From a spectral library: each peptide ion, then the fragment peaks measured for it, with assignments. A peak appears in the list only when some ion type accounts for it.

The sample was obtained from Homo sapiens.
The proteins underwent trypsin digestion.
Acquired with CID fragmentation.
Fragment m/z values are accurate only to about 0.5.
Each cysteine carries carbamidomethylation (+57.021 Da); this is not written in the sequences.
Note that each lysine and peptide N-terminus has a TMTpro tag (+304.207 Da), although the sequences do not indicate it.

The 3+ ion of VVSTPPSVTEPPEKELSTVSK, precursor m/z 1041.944
<peaks>
1824.26 / 0.08 = y11 isotope
1823.28 / 0.07 = y11
1360.80 / 0.04 = y20²⁺
1302.93 / 0.16 = b10 isotope
1301.89 / 0.21 = b10
1217.67 / 0.65 = y17²⁺
1093.94 / 0.05 = b15²⁺
1053.68 / 0.04 = b8-H2O
938.74 / 0.05 = y6
912.41 / 1.00 = y11²⁺
825.58 / 0.06 = y5
738.60 / 0.04 = y4
692.52 / 0.06 = b4 isotope
691.55 / 0.23 = b4
674.61 / 0.04 = b4-H2O isotope
673.56 / 0.10 = b4-H2O
637.51 / 0.03 = y3
590.48 / 0.08 = b3
538.43 / 0.10 = y2
503.45 / 0.11 = b2
451.37 / 0.05 = y1
404.35 / 0.10 = b1
376.38 / 0.03 = a1
</peaks>
Chance of being right: 0.99

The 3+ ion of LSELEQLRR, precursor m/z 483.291
<peaks>
876.73 / 0.11 = b5
797.63 / 0.03 = y6-NH3
747.63 / 0.12 = b4
684.56 / 0.12 = y5-NH3
637.67 / 0.71 = b8²⁺
635.67 / 0.21 = b3 isotope
634.56 / 0.57 = b3
616.55 / 0.07 = b3-H2O
606.53 / 0.05 = a3
572.55 / 0.07 = y4
556.43 / 0.03 = y4-NH3 isotope
555.50 / 0.14 = y4-NH3
515.99 / 0.04 = y8²⁺
505.50 / 0.05 = b2
444.41 / 0.03 = y3
427.42 / 0.08 = y3-NH3
418.46 / 0.13 = b1
407.96 / 1.00 = y6²⁺
390.49 / 0.04 = a1
351.38 / 0.03 = y5²⁺
314.33 / 0.04 = y2-NH3
286.84 / 0.21 = y4²⁺
175.24 / 0.15 = y1
</peaks>
Chance of being right: 0.99